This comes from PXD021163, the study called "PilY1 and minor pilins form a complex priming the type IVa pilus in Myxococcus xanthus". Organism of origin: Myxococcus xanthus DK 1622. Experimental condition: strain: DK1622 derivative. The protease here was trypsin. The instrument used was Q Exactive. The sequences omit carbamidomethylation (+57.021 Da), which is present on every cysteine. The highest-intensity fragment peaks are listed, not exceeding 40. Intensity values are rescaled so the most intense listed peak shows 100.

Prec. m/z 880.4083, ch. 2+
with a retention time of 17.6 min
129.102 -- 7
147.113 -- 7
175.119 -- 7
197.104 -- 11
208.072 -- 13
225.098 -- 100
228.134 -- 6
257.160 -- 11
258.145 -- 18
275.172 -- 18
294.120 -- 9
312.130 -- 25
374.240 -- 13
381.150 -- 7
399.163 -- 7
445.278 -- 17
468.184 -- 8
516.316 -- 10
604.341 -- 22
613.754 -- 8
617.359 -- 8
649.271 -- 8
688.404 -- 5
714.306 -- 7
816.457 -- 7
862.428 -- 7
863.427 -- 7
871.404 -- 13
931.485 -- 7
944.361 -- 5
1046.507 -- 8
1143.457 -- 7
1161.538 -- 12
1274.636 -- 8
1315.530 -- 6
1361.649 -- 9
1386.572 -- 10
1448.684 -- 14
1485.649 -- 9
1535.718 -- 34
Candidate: SHSSSLDDDQATAAVQK (prob. 0.99)
PTMs: none
Molecular formula: C70H114N22O31
Matched intensity: 88%
Cleavages seen: 14 of 16
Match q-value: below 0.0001
Protein's organism: Myxococcus xanthus
Fragment matches: 129.102 (y(1)-H2O), 147.113 (y(1)), 197.104 (a(2)), 225.098 (b(2)), 228.134 (VQ internal), 257.160 (y(2)-H2O), 258.145 (y(2)-NH3), 275.172 (y(2)), 294.120 (b(3)-H2O), 312.130 (b(3)), 374.240 (y(3)), 381.150 (b(4)-H2O), 399.163 (b(4)), 445.278 (y(4)), 468.184 (b(5)-H2O), 516.316 (y(5)), 613.754 (b(12)-H2O++), 617.359 (y(6)), 649.271 (b(13)-H2O++), 688.404 (y(7)), 714.306 (b(7)), 816.457 (y(8)), 871.404 (parent-H2O++), 931.485 (y(9)), 944.361 (b(9)), 1046.507 (y(10)), 1143.457 (b(11)), 1161.538 (y(11)), 1315.530 (b(13)), 1361.649 (y(13)), 1386.572 (b(14)), 1448.684 (y(14)), 1485.649 (b(15)), 1535.718 (y(15))